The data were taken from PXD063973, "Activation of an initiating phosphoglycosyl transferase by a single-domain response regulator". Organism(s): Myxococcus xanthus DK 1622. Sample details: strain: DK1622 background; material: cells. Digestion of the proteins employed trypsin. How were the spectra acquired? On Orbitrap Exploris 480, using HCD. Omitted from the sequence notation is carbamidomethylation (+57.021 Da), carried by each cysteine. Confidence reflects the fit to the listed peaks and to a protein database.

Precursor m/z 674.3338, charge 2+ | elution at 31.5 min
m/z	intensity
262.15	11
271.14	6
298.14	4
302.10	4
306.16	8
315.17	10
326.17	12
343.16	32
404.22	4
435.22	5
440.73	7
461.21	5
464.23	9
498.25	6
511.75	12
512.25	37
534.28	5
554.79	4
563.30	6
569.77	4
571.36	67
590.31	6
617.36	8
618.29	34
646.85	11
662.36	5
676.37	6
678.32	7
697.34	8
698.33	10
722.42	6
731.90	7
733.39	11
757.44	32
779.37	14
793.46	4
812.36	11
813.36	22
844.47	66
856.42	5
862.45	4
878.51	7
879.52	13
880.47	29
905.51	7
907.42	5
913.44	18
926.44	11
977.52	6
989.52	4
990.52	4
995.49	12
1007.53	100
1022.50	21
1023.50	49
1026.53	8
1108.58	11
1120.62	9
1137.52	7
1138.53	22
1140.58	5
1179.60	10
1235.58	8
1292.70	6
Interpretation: IPDPIDYVEMR (0.90)
Calculated monoisotopic mass: 1346.6540 Da | Precursor error: -0.7 ppm | Share of listed intensity explained: 9% | Backbone bonds with an ion: 6 of 10 | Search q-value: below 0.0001 | From protein: Terpene synthase (MXAN_6247, Q1CYZ7) | Taxon: Myxococcus xanthus | Observed mass: 1346.653 Da
Fragment ions: 306.16 -> y2 +MR, 534.28 -> y4 +VE, 697.34 -> y5 +Y, 812.36 -> y6 +D, 1022.50 -> y8 +PI, 511.75 -> y8^2, 1137.52 -> y9 +D, 326.17 -> b3 +IPD
Probably co-isolated: STVLHALACCMTDVTGMR (3+, m/z 674.98): 464.23 -> y4, 563.30 -> y5, 678.32 -> y6, 722.42 -> b7, 779.37 -> y7, 793.46 -> b8